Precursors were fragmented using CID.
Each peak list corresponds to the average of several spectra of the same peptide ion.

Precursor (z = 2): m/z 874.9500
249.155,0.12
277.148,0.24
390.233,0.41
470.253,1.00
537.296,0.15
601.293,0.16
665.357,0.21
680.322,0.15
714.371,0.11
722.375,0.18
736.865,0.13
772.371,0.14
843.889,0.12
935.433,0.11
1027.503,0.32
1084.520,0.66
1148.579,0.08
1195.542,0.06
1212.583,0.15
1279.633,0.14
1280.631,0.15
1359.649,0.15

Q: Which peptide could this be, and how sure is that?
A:
1. LYIFQGPSELMPPEK (secure, 99%)

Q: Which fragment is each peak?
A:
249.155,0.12 [a2]
277.148,0.24 [b2]
390.233,0.41 [b3]
470.253,1.00 [y4]
537.296,0.15 [b4]
601.293,0.16 [y5]
665.357,0.21 [b5]
680.322,0.15 [y12++]
714.371,0.11 [y6]
722.375,0.18 [b6]
736.865,0.13 [y13++]
772.371,0.14 [unassigned]
843.889,0.12 [unassigned]
935.433,0.11 [unassigned]
1027.503,0.32 [y9]
1084.520,0.66 [y10]
1148.579,0.08 [b10]
1195.542,0.06 [y11-NH3]
1212.583,0.15 [y11]
1279.633,0.14 [b11]
1280.631,0.15 [b11 iso1]
1359.649,0.15 [y12]

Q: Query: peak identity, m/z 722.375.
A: m/z 722.375 is b6: the first 6 residues (LYIFQG), charge 1+.

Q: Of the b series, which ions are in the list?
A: b2, b3, b4, b5, b6, b10 and b11.

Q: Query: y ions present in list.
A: y4, y5, y6, y9, y10, y11, y12 and y13.

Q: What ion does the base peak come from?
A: The ion observed at m/z 470.253 is y4. It represents the last 4 residues (PPEK), charge 1+.